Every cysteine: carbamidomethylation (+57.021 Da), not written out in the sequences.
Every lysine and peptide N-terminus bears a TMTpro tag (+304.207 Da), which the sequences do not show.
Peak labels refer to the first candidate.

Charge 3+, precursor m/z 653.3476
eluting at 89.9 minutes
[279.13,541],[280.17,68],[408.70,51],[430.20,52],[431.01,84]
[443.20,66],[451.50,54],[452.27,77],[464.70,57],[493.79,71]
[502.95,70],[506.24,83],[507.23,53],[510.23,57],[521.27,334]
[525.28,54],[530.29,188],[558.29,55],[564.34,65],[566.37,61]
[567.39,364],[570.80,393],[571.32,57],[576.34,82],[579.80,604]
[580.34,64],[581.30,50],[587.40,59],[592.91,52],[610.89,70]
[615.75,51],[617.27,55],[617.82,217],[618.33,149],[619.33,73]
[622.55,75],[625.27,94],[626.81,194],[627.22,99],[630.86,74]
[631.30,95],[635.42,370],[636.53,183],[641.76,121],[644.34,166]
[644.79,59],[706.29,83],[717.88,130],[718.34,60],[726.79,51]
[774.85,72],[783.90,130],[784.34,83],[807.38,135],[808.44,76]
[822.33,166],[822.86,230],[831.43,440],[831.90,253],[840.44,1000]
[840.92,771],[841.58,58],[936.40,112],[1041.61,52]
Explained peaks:
y2 279.13
y4 506.24
b8-18(2+) 567.39
b8(2+) 576.34
b9-18(2+) 617.82
b9(2+) 626.81
y6 706.29
b11-18(2+) 717.88
b12(2+) 783.90
y7 807.38
y7 13C 808.44
b13-18(2+) 831.43
b13(2+) 840.44
y8 936.40
Putative peptide: IELSSSTETSINLPY [high]
PTMs: only the fixed ones
Formula: C80[13C]7H141N17[15N]2O31
Monoisotopic mass: 1957.0216 Da
Error: -0.3 ppm
Intensity explained: 36%
Bond coverage: 6 of 14
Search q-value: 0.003
Protein match: Chaperone protein DnaK (dnaK, A0A291QBS4)
Residues: 241-255
Taxon: Streptomyces formicae
Observed mass: 1957.021 Da
Termini: one end was not made by the enzyme
Order not fixed by the main ion series: I1-T7, S10-I11, P14-Y15

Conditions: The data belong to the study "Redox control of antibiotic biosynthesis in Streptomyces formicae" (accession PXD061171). Species sampled: Streptomyces formicae. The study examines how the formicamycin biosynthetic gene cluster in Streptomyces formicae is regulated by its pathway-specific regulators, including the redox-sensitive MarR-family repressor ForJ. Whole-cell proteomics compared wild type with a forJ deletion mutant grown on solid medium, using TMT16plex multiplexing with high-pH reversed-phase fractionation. Sample details: material: whole-cell biomass; medium: SFM agar; time: 5 days growth. Peptides were produced with trypsin as the protease. Setup: Orbitrap Eclipse, CID. Fragment m/z values are accurate only to about 0.5.